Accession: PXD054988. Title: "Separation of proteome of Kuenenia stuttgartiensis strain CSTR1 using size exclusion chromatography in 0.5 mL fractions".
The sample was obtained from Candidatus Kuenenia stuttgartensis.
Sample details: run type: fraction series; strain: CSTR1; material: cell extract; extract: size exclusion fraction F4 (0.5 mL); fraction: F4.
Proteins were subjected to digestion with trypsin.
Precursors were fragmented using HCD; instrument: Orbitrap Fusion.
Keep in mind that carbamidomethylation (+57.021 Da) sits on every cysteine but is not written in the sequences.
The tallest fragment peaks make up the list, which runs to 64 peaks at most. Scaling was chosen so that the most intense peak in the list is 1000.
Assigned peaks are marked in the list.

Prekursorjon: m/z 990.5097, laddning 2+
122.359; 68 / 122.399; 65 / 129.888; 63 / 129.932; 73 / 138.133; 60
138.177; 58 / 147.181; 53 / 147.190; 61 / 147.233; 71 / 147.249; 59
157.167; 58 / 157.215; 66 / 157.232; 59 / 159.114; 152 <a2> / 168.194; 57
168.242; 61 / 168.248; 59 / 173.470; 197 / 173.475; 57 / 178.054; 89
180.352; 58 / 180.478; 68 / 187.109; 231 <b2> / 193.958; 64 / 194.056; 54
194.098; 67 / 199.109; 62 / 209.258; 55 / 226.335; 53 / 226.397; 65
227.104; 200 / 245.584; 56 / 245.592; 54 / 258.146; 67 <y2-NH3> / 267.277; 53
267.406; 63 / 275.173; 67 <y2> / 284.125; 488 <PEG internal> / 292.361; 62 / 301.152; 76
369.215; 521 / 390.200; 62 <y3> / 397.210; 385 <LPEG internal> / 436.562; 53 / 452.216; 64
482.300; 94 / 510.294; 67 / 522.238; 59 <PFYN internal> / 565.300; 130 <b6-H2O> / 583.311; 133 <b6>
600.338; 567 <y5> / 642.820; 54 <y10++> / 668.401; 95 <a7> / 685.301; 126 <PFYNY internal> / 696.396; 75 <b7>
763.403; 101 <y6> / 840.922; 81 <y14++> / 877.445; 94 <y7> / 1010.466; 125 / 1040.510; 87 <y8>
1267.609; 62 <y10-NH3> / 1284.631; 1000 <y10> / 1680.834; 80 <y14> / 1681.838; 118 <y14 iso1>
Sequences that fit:
1. SVLPEGIPFYNYPLDQK	0.99
PTMs: none | Mass error: +0.4 ppm | Bonds covered: 10 of 16 | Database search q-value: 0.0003 | Protein: DNA-directed RNA polymerase subunit beta' (rpoC, Q1Q127) | Taxon: Kuenenia stuttgartiensis | Specificity: one end was not made by the enzyme